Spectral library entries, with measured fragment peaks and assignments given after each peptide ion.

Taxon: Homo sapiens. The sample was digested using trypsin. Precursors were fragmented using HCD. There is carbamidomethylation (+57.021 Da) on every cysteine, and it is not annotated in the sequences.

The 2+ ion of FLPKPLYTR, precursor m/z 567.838
101.072 7
102.055 6
110.072 27
112.087 3 imm. R-NH3
115.087 4
116.071 2
120.081 97 imm. F
127.087 3
129.065 2
129.102 99
130.087 9
136.076 29 imm. Y
141.102 3
143.118 4
147.113 11
155.082 3
157.134 4
158.093 5 y1-NH3
159.077 3
169.097 3
171.077 3
171.113 5
171.149 3
173.128 5
175.119 23 y1
183.113 5
183.149 8 LP-CO internal
185.165 4
186.124 3
187.144 4
191.118 6
197.128 3
201.124 14
211.144 9 LP internal
215.139 3
219.149 5
226.155 31 PK internal
229.118 6
233.165 39 a2
237.124 3 YT-CO internal
249.160 2
259.141 2 y2-NH3
261.158 4 b2
265.119 3 YT internal
288.203 3
325.189 6 y5²⁺
371.242 4
374.208 4 PLY internal
389.236 4 y6²⁺
422.205 4 y3-NH3
437.761 3 y7²⁺
439.228 5 y3
475.250 3
552.313 3 y4
615.308 3
631.346 3 y5-H2O
632.341 6 y5-NH3
649.366 100 y5
686.348 3
706.858 5
771.377 3
777.464 5 y6
842.399 3
874.514 41 y7
Assignment confidence: 99%

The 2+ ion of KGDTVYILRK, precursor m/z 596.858
101.071 8
101.107 12 a1
102.055 6
110.071 8
120.081 21
128.476 5
129.102 79 y1-H2O
130.086 18 y1-NH3
136.076 12 imm. Y
136.516 5
137.663 5
147.113 28 y1
169.097 5 b2-NH3
184.791 5
186.124 13 b2
196.145 12
201.124 6 TV internal
224.140 13
239.115 15
244.164 5
260.198 9
283.143 5 b3-H2O
284.125 5 b3-NH3
301.150 31 b3
308.004 5
352.148 5
352.198 12
359.266 5
384.189 8 b4-H2O
402.201 18 b4
416.299 14 y3
451.267 6
473.274 12 a5
482.225 10
483.257 13 b5-H2O
485.400 5
501.270 13 b5
523.806 15 b9²⁺
524.298 23 y9-NH3²⁺
529.385 19 y4
532.808 91 y9²⁺
547.771 5
573.759 5
574.841 10
579.835 9
587.852 36 parent-H2O²⁺
588.347 83 parent-NH3²⁺
591.612 6
646.322 5 b6-H2O
692.443 67 y5
791.515 29 y6
804.331 13
808.590 9
831.432 6
839.762 5
892.561 32 y7
899.067 6
918.516 8
933.362 26
936.519 13
1007.592 31 y8
1008.609 18
1046.439 7
1064.611 100 y9
Assignment confidence: 99%

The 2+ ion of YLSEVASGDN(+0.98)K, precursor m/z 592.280
101.072 5
102.056 4 imm. E
110.072 9
119.050 3
120.081 52
129.102 13 y1-H2O
130.086 7 y1-NH3
136.076 94 imm. Y
137.104 4
137.116 6
147.113 12 y1
152.071 4
155.128 6
159.078 2 AS internal
159.092 6
166.062 2
175.119 4
183.114 3 LS-H2O internal
185.165 5
187.072 2
189.087 4 SE-CO internal
201.124 5 LS internal
213.087 3
213.160 2
217.082 12 SE internal
249.160 100 a2
251.150 9
258.146 2 VAS internal
262.139 14 y2
266.160 3
267.149 22
277.155 21 b2
284.170 3
285.010 4
295.144 4
299.062 3
316.149 8 SEV internal
342.130 4
346.177 3 b3-H2O
355.070 11
364.188 5 b3
377.168 3 y3
385.217 2
387.185 3 SEVA internal
434.189 8 y4
434.700 5
446.153 3
521.219 19 y5
542.773 2
548.284 3
583.773 4 parent-NH3²⁺
691.328 20 y7
757.348 4
758.354 7
820.373 7 y8
868.385 7
869.385 9
885.406 4
886.404 10
889.383 4 y9-H2O
907.400 74 y9
1020.491 6 y10
1021.482 4
1033.478 2
Assignment confidence: 99%